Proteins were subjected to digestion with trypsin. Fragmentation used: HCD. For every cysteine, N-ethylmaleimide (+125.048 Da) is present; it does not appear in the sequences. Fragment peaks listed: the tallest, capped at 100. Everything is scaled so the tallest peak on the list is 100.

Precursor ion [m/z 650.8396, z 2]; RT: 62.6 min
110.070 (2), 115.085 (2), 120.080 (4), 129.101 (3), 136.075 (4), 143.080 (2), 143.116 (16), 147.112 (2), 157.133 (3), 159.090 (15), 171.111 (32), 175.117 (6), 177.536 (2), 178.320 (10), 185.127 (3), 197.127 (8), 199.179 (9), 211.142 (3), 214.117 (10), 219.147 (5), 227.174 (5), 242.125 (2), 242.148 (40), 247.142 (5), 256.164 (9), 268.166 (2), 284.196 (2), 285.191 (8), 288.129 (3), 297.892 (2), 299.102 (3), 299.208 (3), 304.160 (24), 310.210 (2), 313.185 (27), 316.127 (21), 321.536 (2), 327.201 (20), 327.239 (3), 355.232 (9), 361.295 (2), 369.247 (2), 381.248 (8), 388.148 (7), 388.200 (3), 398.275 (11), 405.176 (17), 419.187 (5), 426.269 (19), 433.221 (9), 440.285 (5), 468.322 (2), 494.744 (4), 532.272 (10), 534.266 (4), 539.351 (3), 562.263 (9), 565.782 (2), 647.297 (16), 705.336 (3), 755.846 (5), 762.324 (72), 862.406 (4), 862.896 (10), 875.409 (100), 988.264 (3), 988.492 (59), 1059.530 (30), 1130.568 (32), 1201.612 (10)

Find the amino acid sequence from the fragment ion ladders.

The precursor is at m/z 650.8396, its charge is 2+, and its neutral mass is 1299.665 Da.

y-ion series, C-terminus onward, starting at 19.018 (water plus a proton):
y1 175.117: +156.099 = R
y2 304.160: +129.043 = E
y3 419.187: +115.027 = D
y4 532.272: +113.085 = L/I
y5 647.297: +115.025 = D
y6 762.324: +115.027 = D
y7 875.409: +113.085 = L/I
y8 988.492: +113.083 = L/I
y9 1059.530: +71.038 = A
y10 1130.568: +71.038 = A
y11 1201.612: +71.044 = A
Final y -> MH+: 99.06 = V

b ions in order from the N-terminus, measured from a proton (1.007):
b2 171.111: +170.104 = a mass that would fit A + V, or G + L/I
b3 242.148: +71.037 = A
b4 313.185: +71.037 = A
b5 426.269: +113.084 = L/I
b6 539.351: +113.082 = L/I

VAAALIDDLDER, calculated mass 1299.667 Da, is the peptide that was matched. Note that the steps do not separate L from I.

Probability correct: 0.99
Peak identities:
115.085 → AA-CO internal
143.080 → AA internal
143.116 → a2
157.133 → AL-CO internal
171.111 → b2
175.117 → y1
185.127 → AL internal
199.179 → LI-CO internal
214.117 → AAA internal
227.174 → LI internal
242.148 → b3
256.164 → AAL internal
285.191 → a4
304.160 → y2
313.185 → b4
327.201 → AAAL internal
369.247 → AALI internal
398.275 → a5
419.187 → y3
426.269 → b5
494.744 → y8 2+
532.272 → y4
539.351 → b6
565.782 → y10 2+
647.297 → y5
762.324 → y6
875.409 → y7
988.492 → y8
1059.530 → y9
1130.568 → y10
1201.612 → y11